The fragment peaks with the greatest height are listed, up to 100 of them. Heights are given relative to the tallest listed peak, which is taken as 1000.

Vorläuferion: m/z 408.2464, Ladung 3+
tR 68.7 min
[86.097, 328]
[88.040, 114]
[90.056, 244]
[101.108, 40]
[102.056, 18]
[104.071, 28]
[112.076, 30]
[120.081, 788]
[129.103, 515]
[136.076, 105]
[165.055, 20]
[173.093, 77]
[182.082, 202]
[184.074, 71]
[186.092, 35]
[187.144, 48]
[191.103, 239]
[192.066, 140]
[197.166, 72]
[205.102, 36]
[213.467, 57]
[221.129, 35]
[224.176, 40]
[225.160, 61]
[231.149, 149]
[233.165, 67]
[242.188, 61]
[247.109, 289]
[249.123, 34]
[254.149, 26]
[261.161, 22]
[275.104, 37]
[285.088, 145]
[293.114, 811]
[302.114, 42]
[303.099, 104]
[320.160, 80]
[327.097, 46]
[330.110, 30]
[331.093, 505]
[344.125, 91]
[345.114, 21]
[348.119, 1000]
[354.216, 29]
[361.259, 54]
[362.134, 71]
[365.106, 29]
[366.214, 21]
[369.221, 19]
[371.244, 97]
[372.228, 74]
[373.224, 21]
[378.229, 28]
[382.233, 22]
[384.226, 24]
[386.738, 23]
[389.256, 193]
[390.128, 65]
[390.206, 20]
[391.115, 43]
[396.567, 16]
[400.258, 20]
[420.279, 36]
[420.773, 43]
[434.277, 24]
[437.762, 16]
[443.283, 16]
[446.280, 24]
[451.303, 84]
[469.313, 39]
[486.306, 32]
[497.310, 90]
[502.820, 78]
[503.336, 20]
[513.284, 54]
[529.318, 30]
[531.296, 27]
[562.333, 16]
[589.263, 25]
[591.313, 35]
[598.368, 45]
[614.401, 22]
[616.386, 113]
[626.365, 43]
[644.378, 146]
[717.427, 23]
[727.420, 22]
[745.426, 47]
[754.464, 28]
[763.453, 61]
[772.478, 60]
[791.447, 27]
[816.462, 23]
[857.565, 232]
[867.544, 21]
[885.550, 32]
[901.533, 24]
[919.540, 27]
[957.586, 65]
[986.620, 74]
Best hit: KLFPKGTIFTA [0.99]
PTMs: none | Elemental formula: C60H95N13O14 | Precursor error: +4.3 ppm | Share of listed intensity explained: 34% | Bonds covered: 8 of 10 | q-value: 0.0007
Peak identities:
86.097: imm(L/I)
90.056: y1
101.108: a1
120.081: imm(F)
173.093: y2-H2O
191.103: y2
224.176: b2-H2O
225.160: b2-NH3
242.188: b2
320.160: y3-H2O
361.259: a3
371.244: b3-H2O
372.228: b3-NH3
373.224: FPK internal
378.229: b7-NH3++
384.226: PKGT internal
386.738: b7++
389.256: b3
400.258: KGTI internal
434.277: b8-H2O++
443.283: b8++
486.306: b4
497.310: PKGTI internal
591.313: y6-H2O
614.401: b5
644.378: PKGTIF internal
754.464: b7-H2O
772.478: b7
816.462: y8-H2O
857.565: a8
867.544: b8-H2O
885.550: b8

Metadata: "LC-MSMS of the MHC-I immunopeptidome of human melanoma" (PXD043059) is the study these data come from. Organism(s): Homo sapiens. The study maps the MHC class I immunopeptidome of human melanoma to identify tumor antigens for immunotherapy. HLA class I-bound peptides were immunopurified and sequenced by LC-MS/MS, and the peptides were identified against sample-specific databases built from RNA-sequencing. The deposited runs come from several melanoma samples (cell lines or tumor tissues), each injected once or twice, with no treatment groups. Recorded for this sample: extract: MHC class I immunoprecipitated peptides. There was no protease digestion in this experiment. Data acquired on orbitrap.